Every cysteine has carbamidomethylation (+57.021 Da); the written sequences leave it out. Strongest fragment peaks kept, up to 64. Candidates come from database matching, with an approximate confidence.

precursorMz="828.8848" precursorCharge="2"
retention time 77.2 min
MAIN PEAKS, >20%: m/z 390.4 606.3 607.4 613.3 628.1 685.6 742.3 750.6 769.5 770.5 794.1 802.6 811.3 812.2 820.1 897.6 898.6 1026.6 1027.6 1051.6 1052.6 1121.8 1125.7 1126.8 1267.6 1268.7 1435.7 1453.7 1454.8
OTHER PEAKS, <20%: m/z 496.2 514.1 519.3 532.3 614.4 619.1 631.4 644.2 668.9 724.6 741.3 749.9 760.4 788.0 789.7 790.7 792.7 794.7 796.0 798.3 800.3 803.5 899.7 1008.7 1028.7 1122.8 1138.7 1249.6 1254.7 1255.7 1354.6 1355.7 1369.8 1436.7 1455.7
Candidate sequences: not identified
Precursor neutral mass: 1655.755 Da

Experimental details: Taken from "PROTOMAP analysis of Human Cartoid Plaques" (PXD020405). Organism of origin: Homo sapiens. Sample details: material: carotid atherosclerotic plaque tissue; clinical group: carotid atherosclerosis; method: SDS-PAGE in-gel tryptic digest, label-free LC-MS/MS; fraction: gel band 14. Digested with trypsin. Fragmentation = CID. The fragment scans are low resolution (about ±0.5 m/z).